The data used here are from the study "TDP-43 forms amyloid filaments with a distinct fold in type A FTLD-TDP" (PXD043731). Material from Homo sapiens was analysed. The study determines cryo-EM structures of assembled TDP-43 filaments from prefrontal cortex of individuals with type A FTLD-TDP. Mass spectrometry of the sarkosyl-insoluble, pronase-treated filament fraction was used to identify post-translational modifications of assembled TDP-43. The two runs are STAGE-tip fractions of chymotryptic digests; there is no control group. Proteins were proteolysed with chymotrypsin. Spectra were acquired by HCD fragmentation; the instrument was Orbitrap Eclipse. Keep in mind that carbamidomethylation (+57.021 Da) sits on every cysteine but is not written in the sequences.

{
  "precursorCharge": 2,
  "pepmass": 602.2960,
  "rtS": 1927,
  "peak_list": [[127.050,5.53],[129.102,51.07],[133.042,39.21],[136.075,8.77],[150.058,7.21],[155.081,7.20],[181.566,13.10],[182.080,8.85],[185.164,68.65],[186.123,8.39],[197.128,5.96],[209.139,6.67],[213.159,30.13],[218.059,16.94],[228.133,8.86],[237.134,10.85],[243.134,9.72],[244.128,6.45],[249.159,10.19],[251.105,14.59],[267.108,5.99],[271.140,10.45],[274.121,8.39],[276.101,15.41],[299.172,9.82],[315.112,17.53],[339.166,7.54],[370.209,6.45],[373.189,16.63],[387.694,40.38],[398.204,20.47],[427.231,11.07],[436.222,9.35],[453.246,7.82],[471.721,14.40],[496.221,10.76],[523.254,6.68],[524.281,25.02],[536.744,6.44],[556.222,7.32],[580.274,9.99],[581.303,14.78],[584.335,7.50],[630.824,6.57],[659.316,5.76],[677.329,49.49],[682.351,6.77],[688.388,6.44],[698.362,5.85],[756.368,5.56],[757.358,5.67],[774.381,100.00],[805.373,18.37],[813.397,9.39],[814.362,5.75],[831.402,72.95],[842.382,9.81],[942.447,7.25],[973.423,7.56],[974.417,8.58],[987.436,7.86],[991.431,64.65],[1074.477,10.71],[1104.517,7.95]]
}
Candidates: {"VLCGPPGSGKTM": "99%"}
Mods: only the fixed ones
Mass error: -1.1 ppm
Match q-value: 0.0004
Protein: Cytoplasmic dynein 1 heavy chain 1 (DYNC1H1, Q14204)
Measured neutral mass: 1202.577 Da
Peptide ends: one end was not made by the enzyme
Peak annotations: imm(C(cam)) (133.04) | y1 (150.06) | int GP (155.08) | a2 (185.16) | int GK (186.12) | b2 (213.16) | int CG (218.06) | y2 (251.11) | int LC (274.12) | int CGP (315.11) | y7²⁺ (339.17) | b3 (373.19) | y8²⁺ (387.69) | int PGSGK (427.23) | y4 (436.22) | y10²⁺ (496.22) | y5 (523.25) | int PPGSGK (524.28) | y6 (580.27) | y7-H2O (659.32) | y7 (677.33) | y8-H2O (756.37) | y8-NH3 (757.36) | y8 (774.38) | y9-H2O (813.40) | y9 (831.40) | y10-H2O (973.42) | y10 (991.43) | y11 (1104.52)